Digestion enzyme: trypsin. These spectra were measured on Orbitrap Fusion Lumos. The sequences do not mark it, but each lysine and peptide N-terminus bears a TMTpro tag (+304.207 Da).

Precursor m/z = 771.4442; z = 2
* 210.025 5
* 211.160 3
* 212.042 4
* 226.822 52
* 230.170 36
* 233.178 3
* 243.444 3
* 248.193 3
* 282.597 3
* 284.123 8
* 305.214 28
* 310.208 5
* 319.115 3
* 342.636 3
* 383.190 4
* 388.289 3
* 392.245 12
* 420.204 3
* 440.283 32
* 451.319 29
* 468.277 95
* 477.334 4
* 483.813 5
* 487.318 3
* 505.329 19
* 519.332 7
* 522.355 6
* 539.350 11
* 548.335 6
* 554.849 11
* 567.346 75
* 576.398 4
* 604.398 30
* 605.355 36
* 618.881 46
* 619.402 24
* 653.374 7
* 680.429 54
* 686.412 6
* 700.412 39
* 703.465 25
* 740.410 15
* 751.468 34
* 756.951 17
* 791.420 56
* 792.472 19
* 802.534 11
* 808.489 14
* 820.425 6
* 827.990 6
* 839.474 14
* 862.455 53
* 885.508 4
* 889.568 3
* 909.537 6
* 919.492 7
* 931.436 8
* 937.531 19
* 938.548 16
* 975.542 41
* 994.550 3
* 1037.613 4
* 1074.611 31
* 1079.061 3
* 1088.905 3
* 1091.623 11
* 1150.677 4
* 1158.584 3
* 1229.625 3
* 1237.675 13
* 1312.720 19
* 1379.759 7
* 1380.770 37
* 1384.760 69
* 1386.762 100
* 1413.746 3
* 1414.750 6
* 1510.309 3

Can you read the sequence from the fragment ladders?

The precursor ion (m/z 771.4442, charge 2+) has a neutral mass of 1540.874 Da.

y series read C-terminus first; origin at water plus a proton (19.018):
y1 451.319: +432.301 = K(+304.21)
y2 548.335: +97.016 = N(-17.03)
y3 605.355: +57.020 = G
y 791.420: +186.065 = a gap, perhaps W, or A + D, or E + G
y 862.455: +71.035 = A
y 975.542: +113.087 = L/I
y 1074.611: +99.069 = V
From the last y ion to the whole peptide (MH+): 467.27 = Y with the terminal +304.21

Here is the b series, read from the N-terminus and starting from a proton (1.007):
b1 468.277: +467.270 = Y with the terminal +304.21
b2 567.346: +99.069 = V
b3 680.429: +113.083 = L/I
b4 751.468: +71.039 = A
b5 808.489: +57.021 = G
b6 937.531: +129.042 = E
b7 994.550: +57.019 = G
From: last b ion; to: whole peptide (MH+ - H2O); difference: 529.32 = residues not identified by this step

The spectrum matches YVLAGEGN[Ammonia-loss]K, whose calculated mass is 1540.875 Da. The mass differences alone cannot distinguish L from I.

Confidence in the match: 0.90
Fragment matches: {"305.214": "cleaved tag", "440.283": "a1", "451.319": "y1", "468.277": "b1", "539.350": "a2", "548.335": "y2", "567.346": "b2", "605.355": "y3", "680.429": "b3", "751.468": "b4", "791.420": "y5", "808.489": "b5", "862.455": "y6", "909.537": "a6", "937.531": "b6", "975.542": "y7", "994.550": "b7", "1074.611": "y8"}